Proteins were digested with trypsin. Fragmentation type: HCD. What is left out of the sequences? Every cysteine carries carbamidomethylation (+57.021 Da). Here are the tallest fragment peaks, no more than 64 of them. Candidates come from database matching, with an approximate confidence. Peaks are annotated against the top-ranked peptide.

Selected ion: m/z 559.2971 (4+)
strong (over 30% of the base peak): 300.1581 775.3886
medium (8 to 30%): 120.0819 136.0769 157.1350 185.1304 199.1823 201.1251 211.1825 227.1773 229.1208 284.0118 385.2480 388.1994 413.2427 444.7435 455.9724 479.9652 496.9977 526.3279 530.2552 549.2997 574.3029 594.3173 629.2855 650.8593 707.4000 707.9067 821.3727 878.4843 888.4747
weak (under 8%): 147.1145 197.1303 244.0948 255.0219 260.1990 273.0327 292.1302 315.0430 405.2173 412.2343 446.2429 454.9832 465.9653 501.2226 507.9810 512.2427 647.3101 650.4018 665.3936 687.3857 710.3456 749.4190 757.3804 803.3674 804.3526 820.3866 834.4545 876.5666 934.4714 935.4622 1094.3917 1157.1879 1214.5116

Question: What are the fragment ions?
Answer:
147.1145: y1
412.2343: y3
549.2997: y4
775.3886: y6
388.1994: y6++
888.4747: y7
444.7435: y7++
594.3173: y10++
650.8593: y11++
707.4000: y12++
185.1304: b2
530.2552: b5
821.3727: b7
934.4714: b8
757.3804: y6-H2O
512.2427: b5-H2O
803.3674: b7-H2O
804.3526: b7-NH3
157.1350: a2
199.1823: internal LL-CO
201.1251: internal DI-CO
227.1773: internal LL
229.1208: internal DI
292.1302: internal YQ
300.1581: internal LAD
405.2173: internal YQL
413.2427: internal LLAD
501.2226: internal PEHH
629.2855: internal PEHHQ
136.0769: Y immonium
707.9067: y12++ 13C

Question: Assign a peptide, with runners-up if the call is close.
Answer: LAQ[+0.9840]SEYQLLADIIPEHHQK (confidence 95%); LAQSEYQ[+0.9840]LLADIIPEHHQK (confidence 5%)

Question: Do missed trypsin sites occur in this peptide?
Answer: Missed cleavages: none.

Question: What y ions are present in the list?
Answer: y1, y3, y4, y6, y7, y10, y11 and y12.

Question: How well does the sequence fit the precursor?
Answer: Calculated m/z: 559.2918; error: +9.6 ppm.

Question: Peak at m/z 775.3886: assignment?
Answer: The peak at m/z 775.3886 is y6: the last 6 residues (PEHHQK), charge 1+.